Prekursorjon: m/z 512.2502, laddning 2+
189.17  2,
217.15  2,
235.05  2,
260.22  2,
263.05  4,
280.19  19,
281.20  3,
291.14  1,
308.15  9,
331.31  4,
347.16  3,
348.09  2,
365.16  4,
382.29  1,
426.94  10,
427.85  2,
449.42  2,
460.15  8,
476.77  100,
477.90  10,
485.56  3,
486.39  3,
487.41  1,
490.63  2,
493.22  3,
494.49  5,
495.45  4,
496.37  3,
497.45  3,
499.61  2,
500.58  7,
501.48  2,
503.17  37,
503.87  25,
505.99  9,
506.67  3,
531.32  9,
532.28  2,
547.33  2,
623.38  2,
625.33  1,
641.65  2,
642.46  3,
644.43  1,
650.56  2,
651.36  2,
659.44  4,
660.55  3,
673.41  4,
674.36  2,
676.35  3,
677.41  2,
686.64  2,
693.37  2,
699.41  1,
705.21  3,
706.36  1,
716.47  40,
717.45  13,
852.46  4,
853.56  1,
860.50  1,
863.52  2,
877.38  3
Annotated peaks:
y3 331.31
y5 531.32
y6 659.44
y7 716.47
b2 308.15
b3 365.16
b4 493.22
b8 877.38
y6-NH3 642.46
b3-H2O 347.16
b6-NH3 676.35
a2 280.19
parent-H2O++ 503.17
y5 13C 532.28
y7 13C 717.45
Peptide matches:
- C[Carbamidomethyl]FGQAEALK (near certain, 99%)
Modified residues: carbamidomethylation on C1
Theoretical neutral mass: 1022.4855 Da
Precursor error: +0.3 ppm
Stretches of unproven order: C1-F2, A5-E6, A7-L8

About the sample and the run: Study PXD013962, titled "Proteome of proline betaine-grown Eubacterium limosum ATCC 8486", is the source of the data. The biological material was derived from Eubacterium limosum. Sample conditions: strain: ATCC 8486; material: cells; medium: defined medium with 50 mM proline betaine; treatment: growth substrate proline betaine. Cleavage enzyme: trypsin. Acquired on Orbitrap Fusion. MS2 resolution: low (0.5 m/z tolerance).